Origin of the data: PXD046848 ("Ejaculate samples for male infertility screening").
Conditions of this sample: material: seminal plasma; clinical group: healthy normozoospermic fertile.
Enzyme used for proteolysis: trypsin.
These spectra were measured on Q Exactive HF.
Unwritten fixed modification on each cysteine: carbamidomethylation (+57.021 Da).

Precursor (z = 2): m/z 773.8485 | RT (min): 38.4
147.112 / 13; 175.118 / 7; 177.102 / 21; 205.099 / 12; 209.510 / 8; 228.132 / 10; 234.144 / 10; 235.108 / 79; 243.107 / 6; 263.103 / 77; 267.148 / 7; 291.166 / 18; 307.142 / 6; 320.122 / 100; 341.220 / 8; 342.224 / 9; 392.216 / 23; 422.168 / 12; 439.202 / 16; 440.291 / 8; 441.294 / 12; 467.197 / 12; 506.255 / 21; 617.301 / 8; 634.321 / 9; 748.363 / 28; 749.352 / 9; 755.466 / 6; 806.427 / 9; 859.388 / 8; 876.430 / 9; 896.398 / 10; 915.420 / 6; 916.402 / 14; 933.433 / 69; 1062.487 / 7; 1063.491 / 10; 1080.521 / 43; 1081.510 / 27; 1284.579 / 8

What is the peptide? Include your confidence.
DFGFFGQNQNTGSK - 0.99

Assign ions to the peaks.
y1	147.112
internal FG-CO	177.102
internal FG	205.099
y2	234.144
a2	235.108
internal QN	243.107
b2	263.103
y3	291.166
b3	320.122
y4	392.216
b4	467.197
y5	506.255
y6-NH3	617.301
y6	634.321
y7	748.363
y8-NH3	859.388
y8	876.430
y9-H2O	915.420
y9-NH3	916.402
y9	933.433
y10-H2O	1062.487
y10-NH3	1063.491
y10	1080.521
y12	1284.579